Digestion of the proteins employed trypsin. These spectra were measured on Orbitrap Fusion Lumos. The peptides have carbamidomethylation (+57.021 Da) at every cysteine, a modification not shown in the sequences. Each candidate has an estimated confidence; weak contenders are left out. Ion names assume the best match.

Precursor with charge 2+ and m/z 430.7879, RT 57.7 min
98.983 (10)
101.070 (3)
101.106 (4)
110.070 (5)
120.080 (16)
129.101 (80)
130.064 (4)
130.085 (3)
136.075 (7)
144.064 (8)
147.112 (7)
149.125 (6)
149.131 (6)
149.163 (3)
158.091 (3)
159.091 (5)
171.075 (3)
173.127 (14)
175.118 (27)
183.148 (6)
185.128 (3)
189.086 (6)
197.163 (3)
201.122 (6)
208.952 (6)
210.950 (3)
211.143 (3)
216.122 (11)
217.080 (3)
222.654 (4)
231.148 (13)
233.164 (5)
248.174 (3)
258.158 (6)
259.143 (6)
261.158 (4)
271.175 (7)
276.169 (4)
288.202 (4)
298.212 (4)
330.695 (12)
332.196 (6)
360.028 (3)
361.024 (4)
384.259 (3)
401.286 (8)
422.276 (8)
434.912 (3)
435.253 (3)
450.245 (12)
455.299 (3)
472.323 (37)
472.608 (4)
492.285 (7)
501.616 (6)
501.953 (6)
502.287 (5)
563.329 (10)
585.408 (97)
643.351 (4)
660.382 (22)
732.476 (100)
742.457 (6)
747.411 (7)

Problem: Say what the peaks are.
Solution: 101.106 (a1) | 120.080 (Imm-F) | 158.091 (y1-NH3) | 175.118 (y1) | 185.128 (internal LA) | 233.164 (internal FL-CO) | 248.174 (a2) | 258.158 (b2-H2O) | 259.143 (b2-NH3) | 261.158 (internal FL) | 271.175 (y2-NH3) | 276.169 (b2) | 288.202 (y2) | 298.212 (internal LAL) | 332.196 (internal FLA) | 384.259 (y3-NH3) | 401.286 (y3) | 422.276 (p-NH3²⁺) | 455.299 (y4-NH3) | 472.323 (y4) | 585.408 (y5) | 732.476 (y6)

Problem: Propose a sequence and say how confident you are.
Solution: KFLALLR - very high

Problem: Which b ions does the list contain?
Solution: b2.

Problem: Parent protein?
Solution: Vesicle-fusing ATPase (NSF, P46459), residues 728 to 734.

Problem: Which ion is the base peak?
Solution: Ion: y6. m/z: 732.476. Corresponds to the last 6 residues (FLALLR), charge 1+.

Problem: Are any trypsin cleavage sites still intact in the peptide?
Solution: Cleavage did not occur after K1; the total is 1.